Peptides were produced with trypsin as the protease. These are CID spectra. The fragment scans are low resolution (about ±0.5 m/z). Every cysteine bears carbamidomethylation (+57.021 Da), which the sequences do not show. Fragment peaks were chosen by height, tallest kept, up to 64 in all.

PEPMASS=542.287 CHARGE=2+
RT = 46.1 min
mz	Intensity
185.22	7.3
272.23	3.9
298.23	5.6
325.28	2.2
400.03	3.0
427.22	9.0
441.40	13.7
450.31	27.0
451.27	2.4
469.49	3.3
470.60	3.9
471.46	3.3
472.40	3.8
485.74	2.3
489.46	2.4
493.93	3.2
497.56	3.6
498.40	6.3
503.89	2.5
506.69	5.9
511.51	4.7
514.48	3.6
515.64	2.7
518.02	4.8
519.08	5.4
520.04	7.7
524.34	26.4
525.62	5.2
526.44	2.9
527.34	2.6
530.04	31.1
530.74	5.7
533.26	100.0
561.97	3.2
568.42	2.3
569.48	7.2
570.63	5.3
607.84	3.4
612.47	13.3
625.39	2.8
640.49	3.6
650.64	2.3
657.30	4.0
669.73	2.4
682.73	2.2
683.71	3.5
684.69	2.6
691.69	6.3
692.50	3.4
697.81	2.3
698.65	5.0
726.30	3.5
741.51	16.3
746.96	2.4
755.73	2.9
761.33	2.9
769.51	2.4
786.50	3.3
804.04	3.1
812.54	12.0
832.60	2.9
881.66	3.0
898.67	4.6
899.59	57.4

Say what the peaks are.
533.26: precursor-H2O++, 899.59: y8+, 450.31: y8++, 741.51: y6+, 441.40: y8-H2O++, 612.47: y5+, 812.54: y7+, 427.22: y3+, 498.40: y4+, 298.23: y2+, 272.23: b3+, 472.40: b5+, 640.49: b7-NH3+, 786.50: b8+, 769.51: b8-NH3+, 568.42: b6-H2O+, 325.28: b4-H2O+

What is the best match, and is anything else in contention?
ALSAENAELR(+10.01) (prob. 99%)